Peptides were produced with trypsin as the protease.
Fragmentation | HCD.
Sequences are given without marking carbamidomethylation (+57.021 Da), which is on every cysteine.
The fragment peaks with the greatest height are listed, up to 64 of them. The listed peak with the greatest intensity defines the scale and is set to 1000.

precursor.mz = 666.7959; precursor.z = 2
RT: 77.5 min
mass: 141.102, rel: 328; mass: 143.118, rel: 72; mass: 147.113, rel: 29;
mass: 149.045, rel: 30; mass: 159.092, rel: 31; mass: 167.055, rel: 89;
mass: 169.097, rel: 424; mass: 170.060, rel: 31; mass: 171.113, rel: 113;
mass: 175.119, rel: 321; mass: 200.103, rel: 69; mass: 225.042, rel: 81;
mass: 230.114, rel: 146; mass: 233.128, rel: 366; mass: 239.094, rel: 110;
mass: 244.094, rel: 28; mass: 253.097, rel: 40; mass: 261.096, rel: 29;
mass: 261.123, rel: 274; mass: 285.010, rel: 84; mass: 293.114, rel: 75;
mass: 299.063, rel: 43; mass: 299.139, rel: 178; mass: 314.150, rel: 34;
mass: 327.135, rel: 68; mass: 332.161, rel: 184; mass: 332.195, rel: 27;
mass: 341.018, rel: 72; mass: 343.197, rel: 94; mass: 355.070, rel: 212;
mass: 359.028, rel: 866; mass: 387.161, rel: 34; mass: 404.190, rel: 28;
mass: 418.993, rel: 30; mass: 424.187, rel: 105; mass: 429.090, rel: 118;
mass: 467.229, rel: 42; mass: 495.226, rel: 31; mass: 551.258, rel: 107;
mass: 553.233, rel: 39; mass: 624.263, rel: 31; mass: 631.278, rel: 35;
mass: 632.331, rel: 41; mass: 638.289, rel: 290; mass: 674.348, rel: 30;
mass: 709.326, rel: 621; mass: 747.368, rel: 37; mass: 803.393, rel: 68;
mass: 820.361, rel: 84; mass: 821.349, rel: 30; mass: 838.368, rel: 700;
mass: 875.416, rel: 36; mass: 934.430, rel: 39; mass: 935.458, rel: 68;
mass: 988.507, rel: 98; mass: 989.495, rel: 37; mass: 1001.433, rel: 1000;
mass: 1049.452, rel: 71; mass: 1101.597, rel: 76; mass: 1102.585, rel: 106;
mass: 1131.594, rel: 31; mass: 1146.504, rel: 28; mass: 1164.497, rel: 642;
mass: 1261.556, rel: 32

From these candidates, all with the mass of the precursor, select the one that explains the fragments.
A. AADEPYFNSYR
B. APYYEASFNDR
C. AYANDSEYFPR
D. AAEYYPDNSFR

B fits best. b and y ions that find a matching peak: 3 for A, 14 for B, 3 for C and 4 for D.

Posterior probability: 0.99
Ions assigned: 1001.433: y8, 838.368: y7, 1164.497: y9, 709.326: y6, 169.097: b2, 233.128: internal PY-CO, 141.102: a2, 175.119: y1, 638.289: y5, 261.123: internal PY, 332.161: b3, 299.139: internal YY-CO, 551.258: y4, 424.187: internal PYY, 820.361: y7-H2O, 293.114: internal YE, 327.135: internal YY, 467.229: a4, 553.233: internal PYYE, 631.278: y10^2, 387.161: y3-NH3, 314.150: b3-H2O, 1261.556: y10, 624.263: b5, 495.226: b4, 821.349: y7-NH3, 404.190: y3